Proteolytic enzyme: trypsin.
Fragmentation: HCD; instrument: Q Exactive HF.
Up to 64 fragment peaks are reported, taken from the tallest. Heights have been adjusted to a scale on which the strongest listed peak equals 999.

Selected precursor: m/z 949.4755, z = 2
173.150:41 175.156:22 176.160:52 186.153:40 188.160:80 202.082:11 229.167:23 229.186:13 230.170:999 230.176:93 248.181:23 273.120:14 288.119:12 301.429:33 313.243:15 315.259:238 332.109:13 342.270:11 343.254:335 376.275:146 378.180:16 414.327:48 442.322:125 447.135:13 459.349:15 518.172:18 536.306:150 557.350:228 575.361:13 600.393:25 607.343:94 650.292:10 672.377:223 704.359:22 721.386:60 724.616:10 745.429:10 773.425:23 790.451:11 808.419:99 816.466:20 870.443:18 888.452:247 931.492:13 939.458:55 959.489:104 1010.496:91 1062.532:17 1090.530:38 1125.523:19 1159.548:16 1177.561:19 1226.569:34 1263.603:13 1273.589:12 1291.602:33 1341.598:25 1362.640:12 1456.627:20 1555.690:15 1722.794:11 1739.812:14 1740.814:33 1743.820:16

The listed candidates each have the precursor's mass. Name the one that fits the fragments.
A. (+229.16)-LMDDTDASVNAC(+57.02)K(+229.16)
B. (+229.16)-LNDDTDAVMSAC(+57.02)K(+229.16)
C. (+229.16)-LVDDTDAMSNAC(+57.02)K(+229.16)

Pick C, (+229.16)-LVDDTDAMSNAC(+57.02)K(+229.16).

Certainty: very high
Peak annotations: 202.082 = int SN, 230.170 = whole tag, 273.120 = int SNA, 288.119 = int TDA, 315.259 = a1, 332.109 = int DDT, 343.254 = b1, 376.275 = y1, 414.327 = a2, 442.322 = b2, 447.135 = int DDTD, 536.306 = y2, 557.350 = b3, 607.343 = y3, 672.377 = b4, 704.359 = y4-NH3, 721.386 = y4, 745.429 = a5, 773.425 = b5, 808.419 = y5, 870.443 = b6-H2O, 888.452 = b6, 931.492 = a7, 939.458 = y6, 959.489 = b7, 1010.496 = y7, 1062.532 = a8, 1090.530 = b8, 1125.523 = y8, 1159.548 = b9-H2O, 1177.561 = b9, 1226.569 = y9, 1263.603 = a10, 1273.589 = b10-H2O, 1291.602 = b10, 1341.598 = y10, 1362.640 = b11, 1456.627 = y11, 1555.690 = y12